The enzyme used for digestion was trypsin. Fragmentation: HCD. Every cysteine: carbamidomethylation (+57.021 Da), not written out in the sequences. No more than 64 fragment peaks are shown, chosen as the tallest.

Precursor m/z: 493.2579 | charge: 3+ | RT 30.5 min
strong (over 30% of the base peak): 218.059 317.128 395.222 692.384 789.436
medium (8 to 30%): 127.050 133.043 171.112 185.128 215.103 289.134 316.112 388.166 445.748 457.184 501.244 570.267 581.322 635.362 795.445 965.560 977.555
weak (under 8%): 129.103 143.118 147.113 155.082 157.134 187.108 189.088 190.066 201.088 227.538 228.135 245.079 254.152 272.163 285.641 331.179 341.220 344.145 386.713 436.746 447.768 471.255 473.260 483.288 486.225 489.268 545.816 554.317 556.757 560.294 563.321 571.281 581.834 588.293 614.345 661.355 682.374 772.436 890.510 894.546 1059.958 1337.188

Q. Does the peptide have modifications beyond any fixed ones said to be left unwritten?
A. No modification to report.

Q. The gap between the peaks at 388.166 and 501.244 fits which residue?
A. The difference is 113.078, which corresponds to leucine or isoleucine (L/I), residue mass 113.084.

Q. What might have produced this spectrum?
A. CGVALSTPGGARFGK
Confidence: 0.99

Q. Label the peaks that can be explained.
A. 129.10 y1-H2O, 133.04 a1, 143.12 VA-CO internal, 147.11 y1, 155.08 PG internal, 157.13 AL-CO internal, 171.11 VA internal, 185.13 AL internal, 187.11 y2-NH3, 189.09 ST internal, 190.07 a2, 218.06 b2, 228.14 GVA internal, 254.15 y4^2, 272.16 ALS internal, 289.13 a3, 317.13 b3, 341.22 GVAL internal, 386.71 y8-NH3^2, 388.17 b4, 395.22 y8^2, 436.75 y9-H2O^2, 445.75 y9^2, 489.27 y10^2, 501.24 b5, 570.27 b6-H2O, 581.32 y12^2, 635.36 y6, 692.38 y7, 789.44 y8